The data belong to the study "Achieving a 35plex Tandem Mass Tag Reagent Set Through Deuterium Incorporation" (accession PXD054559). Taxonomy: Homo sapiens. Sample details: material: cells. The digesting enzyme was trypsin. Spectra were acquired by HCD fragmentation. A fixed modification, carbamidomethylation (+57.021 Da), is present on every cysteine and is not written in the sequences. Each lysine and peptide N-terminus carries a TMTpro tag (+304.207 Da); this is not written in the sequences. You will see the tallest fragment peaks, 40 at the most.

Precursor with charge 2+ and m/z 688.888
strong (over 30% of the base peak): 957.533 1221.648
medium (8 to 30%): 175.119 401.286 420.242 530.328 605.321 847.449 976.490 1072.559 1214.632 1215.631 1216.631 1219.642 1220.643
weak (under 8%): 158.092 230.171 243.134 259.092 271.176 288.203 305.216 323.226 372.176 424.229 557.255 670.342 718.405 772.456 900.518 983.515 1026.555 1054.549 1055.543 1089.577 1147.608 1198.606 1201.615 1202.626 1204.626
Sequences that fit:
  DGIQEEILR - 55%
  DGQIEEILR - 40%
These differ by one swap of neighbours.
Measured neutral mass: 1375.761 Da
What each peak is, taking the likeliest candidate: y8 (957.533), y1 (175.119), b1 (420.242), b6 (976.490), y4 (530.328), y3 (401.286), b7-NH3 (1072.559), b5 (847.449), b4 (718.405), y2-NH3 (271.176), b7 (1089.577), y1-NH3 (158.092), y2 (288.203), tag ion (305.216), internal EI (243.134), internal EE (259.092), internal EEI (372.176), y7 (900.518)